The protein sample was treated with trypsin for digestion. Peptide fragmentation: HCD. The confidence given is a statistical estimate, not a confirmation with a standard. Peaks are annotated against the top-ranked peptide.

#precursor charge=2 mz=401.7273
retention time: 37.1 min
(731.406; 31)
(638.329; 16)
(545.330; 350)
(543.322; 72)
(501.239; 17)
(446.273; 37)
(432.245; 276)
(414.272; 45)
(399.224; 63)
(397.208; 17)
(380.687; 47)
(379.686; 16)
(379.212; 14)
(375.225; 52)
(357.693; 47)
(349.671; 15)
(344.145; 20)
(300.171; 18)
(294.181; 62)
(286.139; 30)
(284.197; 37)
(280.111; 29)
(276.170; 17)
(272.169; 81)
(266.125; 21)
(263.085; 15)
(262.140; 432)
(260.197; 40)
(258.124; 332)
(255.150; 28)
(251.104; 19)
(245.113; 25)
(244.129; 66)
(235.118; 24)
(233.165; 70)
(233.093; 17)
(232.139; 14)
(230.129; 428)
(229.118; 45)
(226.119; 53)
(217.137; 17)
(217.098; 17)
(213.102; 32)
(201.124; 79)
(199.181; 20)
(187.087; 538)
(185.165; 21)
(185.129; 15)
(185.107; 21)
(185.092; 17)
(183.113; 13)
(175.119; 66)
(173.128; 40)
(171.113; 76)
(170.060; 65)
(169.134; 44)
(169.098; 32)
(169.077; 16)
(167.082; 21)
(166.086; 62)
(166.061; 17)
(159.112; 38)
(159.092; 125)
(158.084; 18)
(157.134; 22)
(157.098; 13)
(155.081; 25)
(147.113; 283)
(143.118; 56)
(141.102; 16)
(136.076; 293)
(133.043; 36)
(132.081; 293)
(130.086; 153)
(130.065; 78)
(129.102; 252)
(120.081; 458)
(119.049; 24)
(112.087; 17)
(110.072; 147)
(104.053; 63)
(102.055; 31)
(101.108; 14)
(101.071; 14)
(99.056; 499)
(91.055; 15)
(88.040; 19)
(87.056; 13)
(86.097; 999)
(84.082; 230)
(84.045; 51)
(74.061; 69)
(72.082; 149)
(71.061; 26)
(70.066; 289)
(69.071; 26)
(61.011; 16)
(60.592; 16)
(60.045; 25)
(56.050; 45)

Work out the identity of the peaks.
147.113 = y1+; 262.140 = y2+; 375.225 = y3+; 432.245 = y4+; 545.330 = y5+; 731.406 = y6+; 258.124 = b2+; 129.102 = y1-H2O+; 130.086 = y1-NH3+; 244.129 = y2-H2O+; 245.113 = y2-NH3+; 357.693 = y6-NH3++; 638.329 = b6-H2O+; 230.129 = a2+; 284.197 = internal-LGI; 286.139 = internal-GID; 399.224 = internal-LGID; 84.082 = K-NH3 immonium; 86.097 = L/I immonium; 88.040 = D immonium; 101.108 = K immonium; 159.092 = W immonium

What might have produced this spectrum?
AWLGIDK
ID confidence: 99%
Next best: none in contention